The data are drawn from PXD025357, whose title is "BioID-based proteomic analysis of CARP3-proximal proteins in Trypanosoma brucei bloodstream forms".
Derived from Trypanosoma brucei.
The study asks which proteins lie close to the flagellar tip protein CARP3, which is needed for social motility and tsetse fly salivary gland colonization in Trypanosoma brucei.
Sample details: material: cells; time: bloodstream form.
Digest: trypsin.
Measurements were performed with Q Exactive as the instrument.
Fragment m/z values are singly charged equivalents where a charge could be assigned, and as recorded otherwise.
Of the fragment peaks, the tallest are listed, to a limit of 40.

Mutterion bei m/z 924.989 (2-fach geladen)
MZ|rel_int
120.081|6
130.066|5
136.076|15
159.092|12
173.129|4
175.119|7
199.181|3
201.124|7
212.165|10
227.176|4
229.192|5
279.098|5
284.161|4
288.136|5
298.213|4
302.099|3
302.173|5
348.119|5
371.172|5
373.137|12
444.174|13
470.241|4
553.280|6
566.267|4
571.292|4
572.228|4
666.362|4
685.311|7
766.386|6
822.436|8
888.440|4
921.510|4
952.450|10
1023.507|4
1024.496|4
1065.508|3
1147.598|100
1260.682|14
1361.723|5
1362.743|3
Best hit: SLTWTLPEVSATTVSTR
Confidence: 0.99
Close rivals: n/a
PTMs: none
Matched intensity: 54%
Cleavages seen: 8 of 16
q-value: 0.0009
Protein match: Uncharacterized protein (Tb09.160.2130, Q38FI0)
Position in protein: 107-123
Protein's organism: Trypanosoma brucei
Cleavage: one end was not made by the enzyme
Residues whose order the peaks leave open: S1-L2, P7-E8, S10-T16
Annotation:
| m/z | ion |
|---|---|
| 1147.60 | y11 |
| 1260.68 | y12 |
| 159.09 | W immonium |
| 822.44 | y8 |
| 175.12 | y1 |
| 201.12 | b2 |
| 288.14 | TW internal |
| 1361.72 | y13 |
| 302.17 | b3 |
| 284.16 | b3-H2O |
| 173.13 | a2 |
| 571.29 | b5-H2O |
| 921.51 | y9 |
| 470.24 | b4-H2O |